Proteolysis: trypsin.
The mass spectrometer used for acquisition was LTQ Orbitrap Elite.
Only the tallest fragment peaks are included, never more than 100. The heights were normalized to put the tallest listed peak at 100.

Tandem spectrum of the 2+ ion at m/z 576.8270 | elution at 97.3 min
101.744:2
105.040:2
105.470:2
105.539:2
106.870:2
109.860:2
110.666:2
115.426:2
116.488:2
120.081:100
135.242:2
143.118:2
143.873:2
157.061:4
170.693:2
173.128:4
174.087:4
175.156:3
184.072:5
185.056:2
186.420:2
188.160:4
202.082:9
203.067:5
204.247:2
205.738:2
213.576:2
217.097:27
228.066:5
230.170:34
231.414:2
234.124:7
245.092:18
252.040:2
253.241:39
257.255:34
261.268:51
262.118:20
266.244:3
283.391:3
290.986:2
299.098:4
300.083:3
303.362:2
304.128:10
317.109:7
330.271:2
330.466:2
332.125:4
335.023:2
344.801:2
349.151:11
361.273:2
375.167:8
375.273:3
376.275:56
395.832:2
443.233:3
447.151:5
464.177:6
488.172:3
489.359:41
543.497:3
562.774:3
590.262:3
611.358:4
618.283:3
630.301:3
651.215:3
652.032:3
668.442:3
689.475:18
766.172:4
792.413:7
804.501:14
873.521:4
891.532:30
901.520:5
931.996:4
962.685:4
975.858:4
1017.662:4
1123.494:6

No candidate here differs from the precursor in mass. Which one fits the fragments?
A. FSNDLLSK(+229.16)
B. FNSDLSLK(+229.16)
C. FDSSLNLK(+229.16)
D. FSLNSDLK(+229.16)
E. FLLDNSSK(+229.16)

B, i.e. FNSDLSLK(+229.16). How many b and y ions match? 5 for A, 8 for B, 2 for C, 2 for D and 1 for E.

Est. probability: 95%
Identified fragments: 120.081 is imm F; 174.087 is internal NS-CO; 184.072 is internal NS-H2O; 185.056 is internal SD-H2O; 202.082 is internal NS; 203.067 is internal SD; 230.170 is intact tag; 234.124 is a2; 245.092 is b2-NH3; 262.118 is b2; 299.098 is internal NSD-H2O; 317.109 is internal NSD; 332.125 is b3-NH3; 349.151 is b3; 376.275 is y1; 447.151 is b4-NH3; 464.177 is b4; 489.359 is y2; 689.475 is y4; 804.501 is y5; 873.521 is y6-H2O; 891.532 is y6